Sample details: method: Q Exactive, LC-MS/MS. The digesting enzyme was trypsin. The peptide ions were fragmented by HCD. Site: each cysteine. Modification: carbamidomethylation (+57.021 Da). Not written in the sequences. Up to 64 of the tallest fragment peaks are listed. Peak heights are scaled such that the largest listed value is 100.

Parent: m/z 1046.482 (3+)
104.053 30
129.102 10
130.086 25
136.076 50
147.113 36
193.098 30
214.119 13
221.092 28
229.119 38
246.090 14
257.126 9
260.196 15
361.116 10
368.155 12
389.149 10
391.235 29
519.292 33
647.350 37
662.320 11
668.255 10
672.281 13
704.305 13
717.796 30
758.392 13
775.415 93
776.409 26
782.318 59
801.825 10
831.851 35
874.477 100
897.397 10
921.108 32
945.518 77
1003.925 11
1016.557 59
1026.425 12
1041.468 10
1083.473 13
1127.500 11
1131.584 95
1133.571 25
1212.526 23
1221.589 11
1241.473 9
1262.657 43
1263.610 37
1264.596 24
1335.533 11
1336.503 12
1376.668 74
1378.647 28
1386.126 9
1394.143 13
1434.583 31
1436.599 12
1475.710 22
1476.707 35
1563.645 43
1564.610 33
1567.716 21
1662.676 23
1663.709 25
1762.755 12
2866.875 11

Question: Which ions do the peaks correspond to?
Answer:
| m/z | ion |
|---|---|
| 147.113 | y(1) +K |
| 260.196 | y(2) +L |
| 391.235 | y(3) +M |
| 519.292 | y(4) +Q |
| 647.350 | y(5) +Q |
| 775.415 | y(6) +Q |
| 874.477 | y(7) +V |
| 945.518 | y(8) +A |
| 1016.557 | y(9) +A |
| 1131.584 | y(10) +D |
| 1376.668 | y(12) +NM |
| 1475.710 | y(13) +V |
| 221.092 | b(2) +GY |
| 1335.533 | b(12) |
| 668.255 | b(12)(2+) |
| 1434.583 | b(13) +V |
| 717.796 | b(13)(2+) |
| 1563.645 | b(14) +E |
| 782.318 | b(14)(2+) |
| 1662.676 | b(15) +V |
| 831.851 | b(15)(2+) |
| 1003.925 | b(18)(2+) +VNM |
| 129.102 | y(1)-H2O |
| 130.086 | y(1)-NH3 |
| 758.392 | y(6)-NH3 |
| 193.098 | a(2) |
| 214.119 | int VN |
| 229.119 | int VE |
| 246.090 | int NM |
| 361.116 | int NMD |
| 389.149 | int MDAA |
| 104.053 | imm. M |
| 136.076 | imm. Y |
| 1476.707 | y(13) 13C |

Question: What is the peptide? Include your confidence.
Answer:
- GYMGECGFRGGYVEVVNMDAAVQQQMLK - confident

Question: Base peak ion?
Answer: The identity of the m/z 874.477 peak is y(7): the last 7 residues (VQQQMLK), charge 1+.

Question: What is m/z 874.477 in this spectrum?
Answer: At m/z 874.477 the ion is y(7), which denotes the last 7 residues (VQQQMLK), charge 1+.

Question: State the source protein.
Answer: Alanine aminotransferase 1 (GPT, P24298), residues 315 to 342.